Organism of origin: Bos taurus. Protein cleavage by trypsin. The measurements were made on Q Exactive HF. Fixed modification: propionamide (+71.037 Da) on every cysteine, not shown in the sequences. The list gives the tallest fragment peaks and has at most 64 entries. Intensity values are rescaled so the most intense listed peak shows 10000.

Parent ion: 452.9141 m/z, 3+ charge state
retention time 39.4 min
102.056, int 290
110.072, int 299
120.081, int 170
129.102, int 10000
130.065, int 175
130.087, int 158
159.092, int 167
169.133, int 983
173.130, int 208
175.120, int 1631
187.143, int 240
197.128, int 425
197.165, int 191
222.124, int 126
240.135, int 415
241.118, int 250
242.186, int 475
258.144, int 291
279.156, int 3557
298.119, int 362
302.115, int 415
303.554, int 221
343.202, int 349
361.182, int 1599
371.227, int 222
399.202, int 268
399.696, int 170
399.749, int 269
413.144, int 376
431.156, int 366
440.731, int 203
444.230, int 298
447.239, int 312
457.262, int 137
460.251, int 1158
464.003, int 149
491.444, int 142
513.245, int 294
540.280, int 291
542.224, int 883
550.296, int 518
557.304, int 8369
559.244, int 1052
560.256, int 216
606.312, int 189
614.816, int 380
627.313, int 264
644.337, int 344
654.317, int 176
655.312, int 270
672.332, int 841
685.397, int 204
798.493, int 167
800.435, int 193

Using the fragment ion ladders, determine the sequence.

Charge 3+ and m/z 452.9141 put the neutral mass of the precursor at 1355.720 Da.

y ions: C-terminus first, starting mass water plus a proton (19.018):
y1 175.120: +156.102 = R
y? 361.182: +186.062 = a mass that would fit W, or A + D, or E + G
y? 460.251: +99.069 = V
y? 557.304: +97.053 = P
y? 685.397: +128.093 = K
y? 798.493: +113.096 = L/I
Beyond the last y ion, up to the whole peptide (MH+): 558.23 = an unassigned stretch

Beginning at a proton (1.007), read the b ions from the N-terminus:
b2 258.144: +257.137 = a mass that would fit E + K, or R + T
b3 444.230: +186.086 = W
b4 559.244: +115.014 = D
b5 672.332: +113.088 = L/I
b6 800.435: +128.103 = K

Putting the steps together: {257.137}WDLKPV{186.062}R. This is not a full sequence. I and L are not distinguished.

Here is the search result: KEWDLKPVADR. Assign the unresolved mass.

Gap 257.137 -> KE (257.138)
Gap 186.062 -> AD (186.064)
The peptide's calculated mass is 1355.720 Da.

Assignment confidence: 99%
Annotation: {"imm(E)": 102.056, "imm(W)": 159.092, "int. PV-CO": 169.133, "y1": 175.120, "int. PV": 197.128, "b2-H2O": 240.135, "b2-NH3": 241.118, "int. LK": 242.186, "b2": 258.144, "y5^2": 279.156, "int. WD": 302.115, "y6^2": 343.202, "y3": 361.182, "y7^2": 399.749, "int. EWD-H2O": 413.144, "int. EWD": 431.156, "b7-NH3^2": 440.731, "b3": 444.230, "parent-NH3^3": 447.239, "y8^2": 457.262, "y4": 460.251, "y5-NH3": 540.280, "b4-NH3": 542.224, "y9^2": 550.296, "y5": 557.304, "b4": 559.244, "y10-NH3^2": 606.312, "y10^2": 614.816, "a5": 644.337, "b5-H2O": 654.317, "b5-NH3": 655.312, "b5": 672.332, "y6": 685.397, "y7": 798.493, "b6": 800.435}